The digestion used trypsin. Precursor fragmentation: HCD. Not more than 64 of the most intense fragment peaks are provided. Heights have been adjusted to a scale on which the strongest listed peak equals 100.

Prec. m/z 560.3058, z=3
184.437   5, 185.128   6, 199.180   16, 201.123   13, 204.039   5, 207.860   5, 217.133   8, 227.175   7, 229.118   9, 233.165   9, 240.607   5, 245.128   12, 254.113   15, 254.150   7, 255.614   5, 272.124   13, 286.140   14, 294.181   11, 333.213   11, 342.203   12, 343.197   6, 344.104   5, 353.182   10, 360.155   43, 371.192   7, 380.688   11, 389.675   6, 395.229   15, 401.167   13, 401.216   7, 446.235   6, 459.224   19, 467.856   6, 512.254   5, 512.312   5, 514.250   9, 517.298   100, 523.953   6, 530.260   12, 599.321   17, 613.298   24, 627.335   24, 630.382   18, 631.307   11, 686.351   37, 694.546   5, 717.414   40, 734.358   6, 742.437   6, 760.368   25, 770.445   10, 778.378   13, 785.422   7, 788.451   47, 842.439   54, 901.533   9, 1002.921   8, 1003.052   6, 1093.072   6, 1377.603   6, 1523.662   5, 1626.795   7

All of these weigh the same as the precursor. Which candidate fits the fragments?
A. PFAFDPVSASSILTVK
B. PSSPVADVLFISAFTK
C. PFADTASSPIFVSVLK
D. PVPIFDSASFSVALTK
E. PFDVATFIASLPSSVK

Answer: E
The number of matched b and y ions is 1 for A, 2 for B, 1 for C, 1 for D and 12 for E.

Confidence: 99%
Peaks accounted for: 185.128 is int(IA); 201.123 is int(SL); 217.133 is a2+; 245.128 is b2+; 254.113 is int(PSS-H2O); 272.124 is int(PSS); 286.140 is int(DVA); 333.213 is y3+; 360.155 is b3+; 371.192 is int(PSSV); 459.224 is b4+; 512.254 is b5-H2O+; 517.298 is y5+; 530.260 is b5+; 613.298 is b6-H2O+; 630.382 is y6+; 631.307 is b6+; 717.414 is y7+; 760.368 is b7-H2O+; 770.445 is y8-H2O+; 778.378 is b7+; 788.451 is y8+; 901.533 is y9+